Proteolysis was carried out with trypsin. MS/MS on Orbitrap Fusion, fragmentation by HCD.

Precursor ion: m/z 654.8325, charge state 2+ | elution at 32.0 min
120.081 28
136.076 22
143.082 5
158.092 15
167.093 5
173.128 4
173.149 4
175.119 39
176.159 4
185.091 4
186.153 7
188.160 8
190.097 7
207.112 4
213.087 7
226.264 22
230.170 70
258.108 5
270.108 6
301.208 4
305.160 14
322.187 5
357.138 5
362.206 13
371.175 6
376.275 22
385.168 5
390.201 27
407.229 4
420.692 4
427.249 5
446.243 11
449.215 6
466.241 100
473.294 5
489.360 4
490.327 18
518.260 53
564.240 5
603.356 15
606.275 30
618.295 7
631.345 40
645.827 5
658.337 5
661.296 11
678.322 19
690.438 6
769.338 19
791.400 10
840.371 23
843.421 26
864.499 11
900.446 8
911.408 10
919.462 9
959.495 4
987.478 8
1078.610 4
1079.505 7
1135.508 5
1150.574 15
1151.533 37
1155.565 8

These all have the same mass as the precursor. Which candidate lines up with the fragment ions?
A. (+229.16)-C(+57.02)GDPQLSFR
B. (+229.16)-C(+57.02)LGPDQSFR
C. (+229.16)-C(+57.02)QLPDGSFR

Answer: C
The b and y ion matches total 6 for A, 6 for B and 12 for C.

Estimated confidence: near certain, 99%
Fragment ions:
466.24,y(4)
230.17,tag ion
518.26,b(2)
631.35,b(3)
175.12,y(1)
120.08,imm. F
390.20,b(1)
843.42,b(5)
678.32,y(6)
603.36,a(3)
158.09,y(1)-NH3
305.16,y(2)-NH3
362.21,a(1)
661.30,y(6)-NH3
791.40,y(7)
919.46,y(8)
987.48,b(7)
900.45,b(6)
213.09,internal PD
270.11,internal PDG
449.22,y(4)-NH3
645.83,precursor-H2O++
564.24,y(5)-NH3
357.14,internal PDGS
322.19,y(2)
185.09,internal PD-CO